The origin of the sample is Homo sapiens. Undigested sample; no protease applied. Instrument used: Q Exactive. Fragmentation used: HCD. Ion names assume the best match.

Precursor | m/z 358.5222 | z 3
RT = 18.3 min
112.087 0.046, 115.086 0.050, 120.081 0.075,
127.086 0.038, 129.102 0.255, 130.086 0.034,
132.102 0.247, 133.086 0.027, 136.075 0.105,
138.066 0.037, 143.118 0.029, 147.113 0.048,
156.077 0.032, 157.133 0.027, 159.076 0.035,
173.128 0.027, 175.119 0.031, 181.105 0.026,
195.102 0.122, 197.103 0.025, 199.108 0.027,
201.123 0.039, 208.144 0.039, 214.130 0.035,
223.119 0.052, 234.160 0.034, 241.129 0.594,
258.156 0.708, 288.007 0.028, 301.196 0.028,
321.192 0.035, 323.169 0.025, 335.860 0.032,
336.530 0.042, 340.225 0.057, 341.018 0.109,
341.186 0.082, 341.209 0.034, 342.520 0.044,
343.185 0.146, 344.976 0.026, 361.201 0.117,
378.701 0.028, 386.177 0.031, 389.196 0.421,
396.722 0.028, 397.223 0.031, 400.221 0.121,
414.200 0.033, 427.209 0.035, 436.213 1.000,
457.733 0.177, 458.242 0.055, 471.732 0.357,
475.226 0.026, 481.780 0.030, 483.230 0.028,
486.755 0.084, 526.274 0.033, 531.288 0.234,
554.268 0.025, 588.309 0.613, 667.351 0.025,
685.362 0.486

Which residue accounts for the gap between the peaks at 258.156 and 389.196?
Spacing 131.040 -> methionine (M), residue mass 131.040.

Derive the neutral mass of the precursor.
By the relation M = (m/z − 1.00728) × 3, M is 1072.545 Da.

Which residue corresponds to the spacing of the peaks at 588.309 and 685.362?
Difference 97.053, in line with proline (P) (residue mass 97.053).

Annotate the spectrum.
132.102 → y1 +L
531.288 → y5
588.309 → y6 +G
685.362 → y7 +P
343.185 → y7^2
486.755 → y9^2 +RM
258.156 → b2 +TR
389.196 → b3 +M
195.102 → b3^2
378.701 → b7^2
436.213 → b8^2 +D
471.732 → b9^2 +A
667.351 → y7-18
241.129 → b2-17
427.209 → b8-18^2
361.201 → a3
214.130 → internal-GR
386.177 → internal-GGRD
483.230 → internal-PGGRD
554.268 → internal-PGGRDA
112.087 → immonium R-17

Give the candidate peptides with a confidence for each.
TRMPGGRDAL
Match confidence: 99%

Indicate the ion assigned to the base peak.
That's b8^2 at m/z 436.213, in other words the first 8 residues (TRMPGGRD), charge 2+.

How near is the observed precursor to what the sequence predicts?
Against the calculated m/z of 358.5222, the error is 0.0 ppm.

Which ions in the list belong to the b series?
b2, b3, b7, b8 and b9.

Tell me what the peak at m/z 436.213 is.
The annotation at m/z 436.213 is b8^2, which stands for the first 8 residues (TRMPGGRD), charge 2+.